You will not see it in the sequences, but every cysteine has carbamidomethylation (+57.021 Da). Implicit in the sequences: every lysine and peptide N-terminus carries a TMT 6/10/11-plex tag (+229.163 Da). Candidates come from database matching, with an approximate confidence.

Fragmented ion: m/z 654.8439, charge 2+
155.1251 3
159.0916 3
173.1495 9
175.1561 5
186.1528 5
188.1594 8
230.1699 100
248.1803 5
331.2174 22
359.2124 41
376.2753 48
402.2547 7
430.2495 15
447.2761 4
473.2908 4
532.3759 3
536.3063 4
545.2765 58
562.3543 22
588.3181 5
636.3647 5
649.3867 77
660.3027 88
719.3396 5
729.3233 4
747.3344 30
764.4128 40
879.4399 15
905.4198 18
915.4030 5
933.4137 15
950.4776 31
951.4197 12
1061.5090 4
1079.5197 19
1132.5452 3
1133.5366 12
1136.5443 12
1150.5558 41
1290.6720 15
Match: EADDSWK - 0.99
Modifications: only the fixed ones; Molecular formula: C52[13C]8H91N11[15N]2O19; Theoretical neutral mass: 1307.6763 Da; Mass error: -2.4 ppm; Bonds covered: 6 of 6; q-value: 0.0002; Measured neutral mass: 1307.673 Da; Stretches of unproven order: none
Peak assignments:
* 376.28 = y1
* 562.35 = y2
* 649.39 = y3
* 764.41 = y4
* 879.44 = y5
* 950.48 = y6
* 359.21 = b1
* 430.25 = b2
* 545.28 = b3
* 660.30 = b4
* 747.33 = b5
* 933.41 = b6
* 729.32 = b5-H2O
* 915.40 = b6-H2O
* 331.22 = a1
* 402.25 = a2
* 719.34 = a5
* 905.42 = a6
* 159.09 = Imm-W
* 230.17 = tag ion

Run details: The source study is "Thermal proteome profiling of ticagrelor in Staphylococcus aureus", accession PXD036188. The sample was prepared from Staphylococcus aureus. Sample details: tmt mix: ticagrelor doses and temperatures (2D thermal proteome profiling). Digestion was done with trypsin. Spectra from Q Exactive.